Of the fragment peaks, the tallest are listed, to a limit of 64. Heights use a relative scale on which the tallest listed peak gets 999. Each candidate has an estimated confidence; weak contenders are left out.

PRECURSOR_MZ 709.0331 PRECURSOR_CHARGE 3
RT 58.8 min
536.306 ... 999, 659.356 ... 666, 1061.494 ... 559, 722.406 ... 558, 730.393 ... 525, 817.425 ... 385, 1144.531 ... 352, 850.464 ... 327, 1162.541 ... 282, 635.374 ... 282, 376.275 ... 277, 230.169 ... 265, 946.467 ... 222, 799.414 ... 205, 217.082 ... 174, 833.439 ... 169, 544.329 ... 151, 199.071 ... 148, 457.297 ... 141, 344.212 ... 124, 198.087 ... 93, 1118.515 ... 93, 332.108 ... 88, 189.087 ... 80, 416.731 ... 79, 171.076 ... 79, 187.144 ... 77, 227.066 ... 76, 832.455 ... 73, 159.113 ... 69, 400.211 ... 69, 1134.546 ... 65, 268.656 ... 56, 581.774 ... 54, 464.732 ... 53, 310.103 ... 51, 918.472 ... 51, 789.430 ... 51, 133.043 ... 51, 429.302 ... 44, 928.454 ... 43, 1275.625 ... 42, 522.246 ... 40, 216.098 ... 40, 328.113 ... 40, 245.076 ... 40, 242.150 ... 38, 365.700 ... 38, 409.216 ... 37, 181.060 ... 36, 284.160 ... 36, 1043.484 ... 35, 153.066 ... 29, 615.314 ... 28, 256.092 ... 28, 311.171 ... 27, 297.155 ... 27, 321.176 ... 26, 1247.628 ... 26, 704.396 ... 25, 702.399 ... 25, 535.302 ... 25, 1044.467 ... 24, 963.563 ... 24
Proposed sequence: (+229.16)-NLSDASEDTIQSVC(+57.02)K(+229.16), probability 99%
Modifications: a TMT 6/10/11-plex tag on the N-terminus, carbamidomethylation on C14 and a TMT 6/10/11-plex tag on K15
Monoisotopic mass: 2124.0774 Da
Mass error: +0.0 ppm
Explained intensity: 89%
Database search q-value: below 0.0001
Protein: Troponin I (wupA-RB, E4NKJ4)
Residues: 83-97
Species: Drosophila melanogaster
Precursor neutral mass: 2124.077 Da
Interpreted peaks: C(cam) immonium (133.043); int. SE-CO (189.087); int. QS-H2O (198.087); int. SE-H2O (199.071); int. QS (216.098); int. SE (217.082); int. ED-H2O (227.066); tag ion (230.169); int. IQ (242.150); int. ED (245.076); y2 2+ (268.656); int. SED (332.108); b1 (344.212); y1 (376.275); y5-H2O 2+ (416.731); a2 (429.302); b2 (457.297); y2 (536.306); b3 (544.329); y3 (635.374); b4 (659.356); a5 (702.399); y4-H2O (704.396); y4 (722.406); b5 (730.393); a6 (789.430); b6-H2O (799.414); b6 (817.425); y5-H2O (832.455); y5-NH3 (833.439); y5 (850.464); a7 (918.472); b7-H2O (928.454); b7 (946.467); b8-H2O (1043.484); b8-NH3 (1044.467); b8 (1061.494); a9 (1134.546); b9-H2O (1144.531); b9 (1162.541); a10 (1247.628); b10 (1275.625)

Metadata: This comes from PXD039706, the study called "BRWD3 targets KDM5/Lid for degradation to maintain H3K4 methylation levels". organism=Drosophila melanogaster. The digest was prepared with trypsin. The instrument was Orbitrap Fusion, and the fragmentation method was HCD.